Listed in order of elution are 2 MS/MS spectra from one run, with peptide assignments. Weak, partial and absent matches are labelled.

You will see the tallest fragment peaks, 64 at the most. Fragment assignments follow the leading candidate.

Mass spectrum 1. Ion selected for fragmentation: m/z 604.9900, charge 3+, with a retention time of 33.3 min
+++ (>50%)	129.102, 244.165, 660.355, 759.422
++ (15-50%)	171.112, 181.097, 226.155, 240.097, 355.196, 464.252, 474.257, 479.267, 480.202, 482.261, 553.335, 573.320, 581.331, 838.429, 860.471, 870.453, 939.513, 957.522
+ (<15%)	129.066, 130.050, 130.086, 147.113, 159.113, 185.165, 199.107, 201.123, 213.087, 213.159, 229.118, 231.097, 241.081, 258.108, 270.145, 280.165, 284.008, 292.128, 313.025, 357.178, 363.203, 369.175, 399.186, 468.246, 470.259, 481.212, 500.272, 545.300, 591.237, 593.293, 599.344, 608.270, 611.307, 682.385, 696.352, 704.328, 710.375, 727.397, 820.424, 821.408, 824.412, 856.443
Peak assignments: y1 at 147.113 | y2 at 244.165 | y4 at 474.257 | y5 at 573.320 | y6 at 660.355 | y7 at 759.422 | y8 at 860.471 | y9 at 957.522 | y9++ at 479.267 | b4 at 500.272 | b5 at 599.344 | b7 at 856.443 | y1-H2O at 129.102 | y1-NH3 at 130.086 | y2-H2O at 226.155 | y3-H2O at 355.196 | y4-NH3++ at 229.118 | y9-H2O at 939.513 | y9-H2O++ at 470.259 | b2-H2O at 241.081 | b3-H2O at 369.175 | b4-H2O at 482.261 | b5-H2O at 581.331 | b6-H2O at 710.375 | b7-H2O at 838.429 | b8-H2O++ at 468.246 | a2 at 231.097 | internal PT-CO at 171.112 | internal PT-H2O at 181.097 | internal IV-CO at 185.165 | internal PT at 199.107 | internal TV at 201.123 | internal IV at 213.159 | internal EQ-H2O at 240.097 | internal EQ at 258.108 | internal VEQ at 357.178
Possible sequences:
- EEKIVEQPTVSVTEPK - 0.99

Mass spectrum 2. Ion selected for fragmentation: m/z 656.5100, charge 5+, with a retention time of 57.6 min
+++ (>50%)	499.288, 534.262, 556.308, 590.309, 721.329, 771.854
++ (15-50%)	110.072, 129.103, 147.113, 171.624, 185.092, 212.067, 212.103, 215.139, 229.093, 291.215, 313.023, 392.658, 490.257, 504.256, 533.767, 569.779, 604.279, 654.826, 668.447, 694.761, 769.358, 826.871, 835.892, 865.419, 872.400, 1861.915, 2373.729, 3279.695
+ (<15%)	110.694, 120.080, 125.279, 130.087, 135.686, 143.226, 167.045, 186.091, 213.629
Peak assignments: y1 at 147.113 | y5 at 499.288 | y6 at 556.308 | y11++ at 533.767 | y12++ at 590.309 | y13++ at 654.826 | b8++ at 504.256 | b9++ at 569.779 | b12++ at 721.329 | b13++ at 771.854 | y1-H2O at 129.103 | y1-NH3 at 130.087 | b14-H2O++ at 826.871 | internal LT at 215.139 | internal NN at 229.093 | immonium H at 110.072 | immonium F at 120.080
Possible sequences:
- KFEQSHLHMSSETQANNELTTNGHGPPASK picked at isotope +1 - 0.35
- KFEQSHLHMSSETQANNELTTN[Deamidated]GHGPPASK - 0.30
- KFEQSHLHMSSETQANN[Deamidated]ELTTNGHGPPASK - 0.15
- KFEQSHLHMSSETQAN[Deamidated]NELTTNGHGPPASK - 0.10

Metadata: Species of origin: Homo sapiens. The proteins underwent trypsin digestion. The data were collected using HCD fragmentation.